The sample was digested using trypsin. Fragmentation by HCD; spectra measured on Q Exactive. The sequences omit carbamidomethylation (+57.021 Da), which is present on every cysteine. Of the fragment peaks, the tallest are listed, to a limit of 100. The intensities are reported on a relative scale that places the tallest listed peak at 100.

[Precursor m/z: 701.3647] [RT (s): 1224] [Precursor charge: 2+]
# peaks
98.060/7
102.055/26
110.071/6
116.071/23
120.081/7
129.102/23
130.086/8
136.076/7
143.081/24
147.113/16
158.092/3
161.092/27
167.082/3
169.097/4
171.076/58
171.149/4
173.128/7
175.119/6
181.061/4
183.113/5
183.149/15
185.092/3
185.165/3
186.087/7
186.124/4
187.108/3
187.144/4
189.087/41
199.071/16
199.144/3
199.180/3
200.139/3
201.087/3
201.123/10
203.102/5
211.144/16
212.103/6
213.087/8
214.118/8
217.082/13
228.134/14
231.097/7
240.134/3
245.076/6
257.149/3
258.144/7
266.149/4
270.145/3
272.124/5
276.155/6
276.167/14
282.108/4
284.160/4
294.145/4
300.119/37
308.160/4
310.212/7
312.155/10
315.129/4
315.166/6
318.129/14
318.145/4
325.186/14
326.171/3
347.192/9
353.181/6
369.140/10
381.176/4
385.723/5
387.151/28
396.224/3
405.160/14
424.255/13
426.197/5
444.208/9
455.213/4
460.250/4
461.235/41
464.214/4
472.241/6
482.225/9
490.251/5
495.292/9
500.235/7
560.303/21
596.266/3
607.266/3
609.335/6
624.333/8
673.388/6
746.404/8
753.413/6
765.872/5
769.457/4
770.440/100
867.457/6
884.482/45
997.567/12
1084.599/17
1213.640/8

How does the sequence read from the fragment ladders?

Precursor m/z 701.3647 at 2+ works out to 1400.715 Da neutral mass.

Here is the y series, read from the C-terminus and starting from water plus a proton (19.018):
y1 147.113: +128.095 = K
y2 276.155: +129.042 = maybe E
y3 347.192: +71.037 = A
y4 461.235: +114.043 = N
y5 560.303: +99.068 = V
y6 673.388: +113.085 = L/I
y7 770.440: +97.052 = P
y8 884.482: +114.042 = N
y9 997.567: +113.085 = L/I
y10 1084.599: +87.032 = S
y11 1213.640: +129.041 = E
The whole peptide (MH+) lies 188.08 above the last y ion, matching maybe S + T; order not shown

Series: b; read from: N-terminus; start: a proton (1.007):
b2 189.087: +188.080 = maybe G + M, or S + T; order not shown
b3 318.129: +129.042 = E
b4 405.160: +87.031 = S

What the steps support is {188.080}ESLNPLVNA{129.042}K; they leave the rest open. Each L may be isoleucine.

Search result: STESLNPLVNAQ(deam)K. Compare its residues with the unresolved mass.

ST accounts for the 188.080 gap (calc. 188.080).
Q(deam) accounts for the 129.042 gap (calc. 129.043).
The peptide's calculated mass is 1400.715 Da.

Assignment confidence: 0.99
What each peak is: 147.113 y1; 276.155 y2; 347.192 y3; 461.235 y4; 560.303 y5; 673.388 y6; 770.440 y7; 385.723 y7(2+); 884.482 y8; 997.567 y9; 1084.599 y10; 1213.640 y11; 189.087 b2; 318.129 b3; 405.160 b4; 129.102 y1-H2O; 130.086 y1-NH3; 258.144 y2-H2O; 444.208 y4-NH3; 753.413 y7-NH3; 867.457 y8-NH3; 171.076 b2-H2O; 300.119 b3-H2O; 387.151 b4-H2O; 500.235 b5-H2O; 161.092 a2; 158.092 internal NA-CO; 173.128 internal SL-CO; 183.113 internal SL-H2O; 183.149 internal PL-CO; 186.087 internal NA; 186.124 internal VN-CO; 199.071 internal ES-H2O; 200.139 internal LN-CO; 201.087 internal AQ(deam); 201.123 internal SL; 203.102 internal TE-CO; 211.144 internal PL; 212.103 internal NP; 213.087 internal TE-H2O; 214.118 internal VN; 217.082 internal ES; 228.134 internal LN; 231.097 internal TE; 310.212 internal PLV; 315.129 internal NAQ(deam); 315.166 internal SLN; 325.186 internal LNP; 424.255 internal NPLV; 495.292 internal PLVNA; 624.333 internal PLVNAQ(deam); 102.055 imm. E